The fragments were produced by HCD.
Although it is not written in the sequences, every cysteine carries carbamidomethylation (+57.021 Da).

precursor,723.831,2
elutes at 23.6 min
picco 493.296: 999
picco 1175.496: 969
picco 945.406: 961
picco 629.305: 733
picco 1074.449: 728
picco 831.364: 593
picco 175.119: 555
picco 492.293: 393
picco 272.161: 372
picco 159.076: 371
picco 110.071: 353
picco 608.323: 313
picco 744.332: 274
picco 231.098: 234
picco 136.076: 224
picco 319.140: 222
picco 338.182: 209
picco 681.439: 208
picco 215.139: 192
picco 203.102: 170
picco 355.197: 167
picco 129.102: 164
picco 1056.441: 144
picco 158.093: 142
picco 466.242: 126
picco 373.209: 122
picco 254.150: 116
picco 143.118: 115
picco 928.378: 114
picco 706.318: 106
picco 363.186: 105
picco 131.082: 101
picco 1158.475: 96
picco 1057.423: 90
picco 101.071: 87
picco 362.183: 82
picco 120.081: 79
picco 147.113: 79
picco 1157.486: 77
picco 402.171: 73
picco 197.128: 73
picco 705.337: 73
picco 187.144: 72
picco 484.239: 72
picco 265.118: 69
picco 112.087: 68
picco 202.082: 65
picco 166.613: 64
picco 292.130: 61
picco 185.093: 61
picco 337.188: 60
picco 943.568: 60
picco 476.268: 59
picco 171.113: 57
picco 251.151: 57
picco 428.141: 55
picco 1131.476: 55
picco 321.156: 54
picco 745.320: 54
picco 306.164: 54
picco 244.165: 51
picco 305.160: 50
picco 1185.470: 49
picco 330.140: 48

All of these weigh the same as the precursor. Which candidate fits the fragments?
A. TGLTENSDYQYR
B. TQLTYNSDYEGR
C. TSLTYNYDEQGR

Which one? A, TGLTENSDYQYR. Tally of matched b and y ions: 12 for A, 1 for B and 1 for C.

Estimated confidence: 0.99
Matched peaks:
1175.496 y9
945.406 y7
629.305 y4
1074.449 y8
831.364 y6
175.119 y1
272.161 b3
159.076 b2
744.332 y5
231.098 int. TE
136.076 Imm-Y
338.182 y2
215.139 int. LT
203.102 int. TE-CO
355.197 b4-H2O
1056.441 y8-H2O
158.093 y1-NH3
466.242 y3
373.209 b4
254.150 b3-H2O
143.118 int. GL-CO
928.378 y7-NH3
131.082 a2
1158.475 y9-NH3
1057.423 y8-NH3
101.071 Imm-Q
1157.486 y9-H2O
197.128 int. LT-H2O
187.144 int. LT-CO
484.239 b5-H2O
112.087 Imm-R-NH3
202.082 int. NS
292.130 int. YQ
171.113 int. GL
321.156 y2-NH3
244.165 a3